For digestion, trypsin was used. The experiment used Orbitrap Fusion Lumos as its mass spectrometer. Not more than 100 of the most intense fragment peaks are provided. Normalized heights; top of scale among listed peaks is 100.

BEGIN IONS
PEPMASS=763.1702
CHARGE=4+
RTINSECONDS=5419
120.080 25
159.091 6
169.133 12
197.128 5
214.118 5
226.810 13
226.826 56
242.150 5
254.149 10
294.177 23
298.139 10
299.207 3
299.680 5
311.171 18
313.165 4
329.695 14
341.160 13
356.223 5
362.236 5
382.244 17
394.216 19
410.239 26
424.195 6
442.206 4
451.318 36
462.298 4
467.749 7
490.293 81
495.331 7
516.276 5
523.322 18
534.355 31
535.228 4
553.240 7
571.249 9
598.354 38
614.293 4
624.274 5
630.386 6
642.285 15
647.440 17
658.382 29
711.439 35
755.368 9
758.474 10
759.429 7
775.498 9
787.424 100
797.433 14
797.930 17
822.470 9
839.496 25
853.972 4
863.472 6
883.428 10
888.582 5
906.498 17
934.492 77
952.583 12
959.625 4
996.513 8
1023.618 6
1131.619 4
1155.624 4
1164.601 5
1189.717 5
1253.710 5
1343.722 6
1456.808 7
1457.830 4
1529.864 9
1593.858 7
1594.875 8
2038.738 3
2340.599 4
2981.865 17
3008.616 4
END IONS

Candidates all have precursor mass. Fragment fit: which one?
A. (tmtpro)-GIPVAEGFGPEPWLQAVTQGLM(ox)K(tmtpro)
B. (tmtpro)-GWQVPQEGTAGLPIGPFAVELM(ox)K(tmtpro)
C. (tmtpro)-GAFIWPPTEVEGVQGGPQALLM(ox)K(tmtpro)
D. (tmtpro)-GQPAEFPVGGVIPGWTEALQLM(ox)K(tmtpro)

D = (tmtpro)-GQPAEFPVGGVIPGWTEALQLM(ox)K(tmtpro). For the b and y ions, the match counts are 7 for A, 6 for B, 7 for C and 19 for D.

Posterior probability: 0.99
What each peak is: [(787.424, "b(5)"), (490.293, "b(2)"), (934.492, "b(6)"), (598.354, "y(2)"), (451.318, "y(1)"), (711.439, "y(3)"), (534.355, "y(2)-CH4SO"), (658.382, "b(4)"), (410.239, "internal PVGGV"), (120.080, "immonium F"), (839.496, "y(4)"), (523.322, "internal PVGGVI"), (311.171, "internal PVGG"), (797.930, "y(11)^2+ isotope"), (906.498, "a(6)"), (647.440, "y(3)-CH4SO"), (642.285, "internal PGWTEA"), (797.433, "y(11)^2+"), (341.160, "internal PGW"), (952.583, "y(5)"), (169.133, "internal PV-CO"), (254.149, "internal PVG"), (298.139, "internal PAE"), (822.470, "y(4)-NH3"), (1529.864, "y(11)-CH4SO"), (571.249, "internal PGWTE"), (775.498, "y(4)-CH4SO"), (759.429, "a(5)"), (1593.858, "y(11)"), (1456.808, "b(12)"), (1023.618, "y(6)"), (630.386, "a(4)"), (159.091, "immonium W"), (1343.722, "b(11)"), (242.150, "internal LQ"), (197.128, "internal PV"), (356.223, "y(3)^2+"), (1253.710, "y(8)"), (214.118, "internal VGG"), (299.680, "y(2)^2+"), (888.582, "y(5)-CH4SO"), (362.236, "b(1)"), (462.298, "a(2)"), (853.972, "y(12)^2+"), (442.206, "internal PGWT")]